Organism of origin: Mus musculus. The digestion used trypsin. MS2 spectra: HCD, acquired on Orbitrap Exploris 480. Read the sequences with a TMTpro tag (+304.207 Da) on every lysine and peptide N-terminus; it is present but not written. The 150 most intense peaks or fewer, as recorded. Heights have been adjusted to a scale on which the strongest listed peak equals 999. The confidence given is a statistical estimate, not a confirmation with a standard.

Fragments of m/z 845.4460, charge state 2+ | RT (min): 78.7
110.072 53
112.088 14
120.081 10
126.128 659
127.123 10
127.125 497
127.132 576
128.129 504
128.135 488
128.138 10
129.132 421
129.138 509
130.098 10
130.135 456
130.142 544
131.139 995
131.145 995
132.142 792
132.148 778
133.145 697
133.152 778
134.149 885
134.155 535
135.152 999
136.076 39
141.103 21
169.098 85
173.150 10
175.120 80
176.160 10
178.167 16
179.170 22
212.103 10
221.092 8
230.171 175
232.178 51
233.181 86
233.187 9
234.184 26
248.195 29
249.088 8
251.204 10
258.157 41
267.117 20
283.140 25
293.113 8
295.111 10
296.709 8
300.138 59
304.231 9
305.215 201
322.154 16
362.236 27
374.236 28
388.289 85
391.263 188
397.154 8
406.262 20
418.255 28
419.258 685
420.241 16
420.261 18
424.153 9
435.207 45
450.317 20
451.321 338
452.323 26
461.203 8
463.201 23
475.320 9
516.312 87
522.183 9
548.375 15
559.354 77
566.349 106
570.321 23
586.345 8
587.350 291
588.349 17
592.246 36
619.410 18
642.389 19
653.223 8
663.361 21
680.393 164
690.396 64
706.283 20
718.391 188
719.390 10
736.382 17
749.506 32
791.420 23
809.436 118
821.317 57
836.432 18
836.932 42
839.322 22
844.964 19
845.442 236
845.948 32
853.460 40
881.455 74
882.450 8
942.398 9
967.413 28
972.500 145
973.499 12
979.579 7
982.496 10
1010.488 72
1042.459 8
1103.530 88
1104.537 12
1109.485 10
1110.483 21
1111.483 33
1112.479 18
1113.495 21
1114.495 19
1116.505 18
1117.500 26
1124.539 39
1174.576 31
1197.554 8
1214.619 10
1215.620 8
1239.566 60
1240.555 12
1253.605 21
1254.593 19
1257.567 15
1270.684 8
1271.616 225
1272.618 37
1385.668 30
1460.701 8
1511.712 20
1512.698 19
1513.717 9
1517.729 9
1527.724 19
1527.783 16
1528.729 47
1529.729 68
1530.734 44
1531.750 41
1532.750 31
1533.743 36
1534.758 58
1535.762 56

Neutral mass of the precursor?
Applying (m/z − 1.00728) × 2 yields 1688.877 Da.

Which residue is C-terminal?
Lysine [K].

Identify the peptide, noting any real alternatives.
1. NPAMYENDK - high, 99%

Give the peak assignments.
y1 451.321; y2 566.349; y3 680.393; y4 809.436; y5 972.500; y6 1103.530; y7 1174.576; b1 419.258; b2 516.312; b3 587.350; b4 718.391; b5 881.455; b6 1010.488; b7 1124.539; b8 1239.566; y3-NH3 663.361; y4-H2O 791.420; y8-NH3 1254.593; b3-NH3 570.321; a1 391.263; a3 559.354; a4 690.396; a5 853.460; a6 982.496; parent-H2O++ 836.432; parent-NH3++ 836.932; parent++ 845.442; internal-PA-CO 141.103; internal-PA 169.098; internal-MY-CO 267.117; internal-YE 293.113; internal-MY 295.111; internal-PAM 300.138; internal-MYE 424.153; internal-PAMY 463.201; internal-YEND 522.183; internal-PAMYE 592.246; immonium Y 136.076; cleaved tag 305.215; reporter ion 126.128; reporter ion 127.123; reporter ion 127.125; reporter ion 127.132; reporter ion 128.129; reporter ion 128.135; reporter ion 128.138; reporter ion 129.132; reporter ion 129.138; reporter ion 130.135; reporter ion 130.142; reporter ion 131.139; reporter ion 131.145; reporter ion 132.142; reporter ion 132.148; reporter ion 133.145; reporter ion 133.152; reporter ion 134.149; reporter ion 134.155; reporter ion 135.152; b1 isotope 420.261; y1 isotope 452.323; b3 isotope 588.349; b4 isotope 719.390; parent++ isotope 845.948; y5 isotope 973.499; y6 isotope 1104.537

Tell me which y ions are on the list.
y1, y2, y3, y4, y5, y6 and y7.

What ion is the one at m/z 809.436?
Peak at m/z 809.436, assigned y4: the last 4 residues (ENDK), charge 1+.

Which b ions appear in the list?
b1, b2, b3, b4, b5, b6, b7 and b8.